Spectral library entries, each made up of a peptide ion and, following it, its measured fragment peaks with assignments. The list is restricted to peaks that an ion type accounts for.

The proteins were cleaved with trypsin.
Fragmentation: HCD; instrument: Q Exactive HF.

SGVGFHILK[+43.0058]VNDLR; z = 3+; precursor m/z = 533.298
    110.072:256 = imm. H
    117.066:170 = a2
    120.081:116 = imm. F
    129.102:152 = internal GV-CO
    145.061:219 = b2
    157.097:38 = internal GV
    158.092:27 = y1-NH3
    175.119:171 = y1
    214.118:20 = internal VN
    223.155:92 = internal HI-CO
    226.118:20 = b3-H2O
    230.077:19 = internal ND
    244.129:66 = b3
    251.150:100 = internal HI
    257.139:19 = internal FH-CO
    271.176:37 = y2-NH3
    285.135:63 = internal FH
    288.203:999 = y2
    329.146:18 = internal VND
    342.156:428 = internal GFH
    398.219:30 = internal FHI
    403.229:67 = y3
    441.224:72 = internal VGFH
    455.240:164 = internal GFHI
    500.245:34 = y4-NH3
    517.273:287 = y4
    567.268:31 = b6-H2O
    567.325:101 = y9-NH3 2+
    575.838:50 = y9 2+
    585.278:62 = b6
    599.315:18 = y5-NH3
    616.341:329 = y5
    669.371:86 = y11-NH3 2+
    677.883:36 = y11 2+
    698.362:101 = b7
    718.905:45 = y12-NH3 2+
    727.417:19 = y12 2+
    747.416:46 = y13-NH3 2+
    755.928:30 = y13 2+
    770.414:140 = y6-NH3
    787.442:79 = y6
    811.444:64 = b8
    883.499:253 = y7-NH3
    900.527:130 = y7
    965.518:39 = b9-NH3
    996.583:155 = y8-NH3
    1013.612:83 = y8
Assignment confidence: 90%

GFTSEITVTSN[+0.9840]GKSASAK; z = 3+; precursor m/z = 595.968
    129.102:252 = y1-H2O
    130.086:114 = y1-NH3
    147.113:171 = y1
    161.092:90 = internal TS-CO
    171.076:169 = internal TS-H2O
    177.102:999 = a2
    187.144:64 = internal IT-CO
    189.087:139 = internal TS
    197.129:90 = internal IT-H2O
    201.123:166 = y2-NH3
    205.097:335 = b2
    215.139:139 = internal IT
    217.082:153 = internal SE
    218.150:46 = y2
    243.135:64 = internal EI
    284.160:58 = internal TVT-H2O
    288.134:70 = b3-H2O
    300.119:221 = internal TSE-H2O
    302.171:46 = internal TVT
    305.182:45 = y3
    306.145:90 = b3
    318.129:155 = internal TSE
    324.687:109 = y7 2+
    330.165:54 = internal SEI
    375.168:51 = b4-H2O
    382.201:89 = y8 2+
    425.716:125 = y9 2+
    431.214:91 = internal TSEI
    463.250:138 = y5
    476.241:254 = y10 2+
    504.210:47 = b5-H2O
    525.774:120 = y11 2+
    567.294:61 = y12-H2O 2+
    576.300:219 = y12 2+
    591.346:47 = y6
    617.291:77 = b6-H2O
    632.840:159 = y13 2+
    648.367:271 = y7
    688.357:48 = y14-H2O 2+
    697.363:74 = y14 2+
    718.341:51 = b7-H2O
    740.879:76 = y15 2+
    745.383:38 = y8-H2O
    763.395:351 = y8
    791.403:87 = y16 2+
    832.414:41 = y9-H2O
    850.427:482 = y9
    933.463:106 = y10-H2O
    951.474:841 = y10
    1050.542:269 = y11
    1133.581:41 = y12-H2O
    1151.590:274 = y12
    1264.674:40 = y13
Assignment confidence: 99%